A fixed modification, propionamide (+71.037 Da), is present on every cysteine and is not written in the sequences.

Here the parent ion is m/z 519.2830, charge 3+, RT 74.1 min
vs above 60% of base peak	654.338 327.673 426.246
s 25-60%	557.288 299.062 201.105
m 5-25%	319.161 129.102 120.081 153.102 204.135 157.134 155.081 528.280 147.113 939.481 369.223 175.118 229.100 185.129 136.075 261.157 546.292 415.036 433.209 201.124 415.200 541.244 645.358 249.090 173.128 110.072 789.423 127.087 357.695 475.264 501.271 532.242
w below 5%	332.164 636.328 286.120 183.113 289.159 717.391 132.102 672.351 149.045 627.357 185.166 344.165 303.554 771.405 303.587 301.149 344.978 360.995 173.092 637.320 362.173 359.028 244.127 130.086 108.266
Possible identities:
1. AIM(ox)TLVSGIPMGPPR (prob. 99%)
Modified residues: oxidation on M3
Molecular formula: C68H118N18O19S2
Calculated monoisotopic mass: 1554.8262 Da
Precursor mass error: +0.6 ppm
Explained intensity: 65%
Backbone bonds with an ion: 11 of 14
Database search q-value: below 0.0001
Precursor neutral mass: 1554.827 Da
Identified fragments:
127.09,GP-CO internal
155.08,GP internal
157.13,a2
175.12,y1
185.13,b2
201.11,PM-CO internal
229.10,PM internal
244.13,VSG internal
249.09,M(ox)T internal
286.12,PMG internal
319.16,y6-NH3^2
327.67,y6^2
332.16,b3
344.17,IM(ox)T-H2O internal
362.17,IM(ox)T internal
369.22,y3
415.20,b4-H2O
426.25,y4
433.21,b4
528.28,b5-H2O
546.29,b5
557.29,y5
627.36,b6-H2O
637.32,y6-NH3
645.36,b6
654.34,y6
771.41,b8-H2O
789.42,b8

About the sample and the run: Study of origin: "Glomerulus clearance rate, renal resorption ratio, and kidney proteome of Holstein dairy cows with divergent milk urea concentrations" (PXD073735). Sampled organism(s): Bos taurus. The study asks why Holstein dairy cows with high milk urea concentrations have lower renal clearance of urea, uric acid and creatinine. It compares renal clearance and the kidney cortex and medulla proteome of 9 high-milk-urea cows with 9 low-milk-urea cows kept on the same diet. Sample conditions: strain: German Holstein; material: kidney cortex and medulla; medium: total mixed ration, 15% crude protein. The digestion used trypsin. Recorded on Q Exactive HF.